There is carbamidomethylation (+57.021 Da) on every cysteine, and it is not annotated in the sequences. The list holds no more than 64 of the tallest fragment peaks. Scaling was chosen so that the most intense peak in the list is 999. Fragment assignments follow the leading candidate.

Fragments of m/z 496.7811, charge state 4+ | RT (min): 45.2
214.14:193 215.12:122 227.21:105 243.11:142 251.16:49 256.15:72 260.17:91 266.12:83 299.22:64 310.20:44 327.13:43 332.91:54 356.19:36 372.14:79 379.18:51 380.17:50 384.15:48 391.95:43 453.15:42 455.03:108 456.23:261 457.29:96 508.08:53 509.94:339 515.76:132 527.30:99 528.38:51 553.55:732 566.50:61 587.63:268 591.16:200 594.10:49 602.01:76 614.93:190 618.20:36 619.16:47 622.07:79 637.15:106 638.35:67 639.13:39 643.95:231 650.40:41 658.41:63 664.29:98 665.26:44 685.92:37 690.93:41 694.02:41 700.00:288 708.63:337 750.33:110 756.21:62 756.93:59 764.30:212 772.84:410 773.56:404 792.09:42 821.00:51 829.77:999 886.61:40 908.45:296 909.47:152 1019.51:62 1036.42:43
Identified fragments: 260.17 y2, 456.23 y4, 527.30 y5, 664.29 y6, 908.45 y8, 643.95 y11^2, 708.63 y12^2, 772.84 y13^2, 515.76 y13^3, 829.77 y14^2, 553.55 y14^3, 591.16 y15^3, 614.93 y16^3, 214.14 b3, 327.13 b4, 243.11 y2-NH3, 1019.51 y9-NH3, 587.63 y10^2 or b11^2, 457.29 y4 iso1, 665.26 y6 iso1, 909.47 y8 iso1
Putative IDs:
- AAAIIEELHQPFHAPVIK (prob. 99%)
Modified residues: none; Formula: C93H146N24O24; Monoisotopic mass: 1983.0942 Da; Intensity explained: 59%; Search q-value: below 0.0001; Source protein: UDP-glucose 6-dehydrogenase TuaD (tuaD, O32271); Location: 178-195; Taxon: Bacillus subtilis

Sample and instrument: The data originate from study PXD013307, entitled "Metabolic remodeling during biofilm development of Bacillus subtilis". Organism of origin: Bacillus subtilis subsp. subtilis NCIB 3610 = ATCC 6051 = DSM 10. Protease for the digest: trypsin. The fragments were produced by HCD. MS2 resolution: low (0.5 m/z tolerance).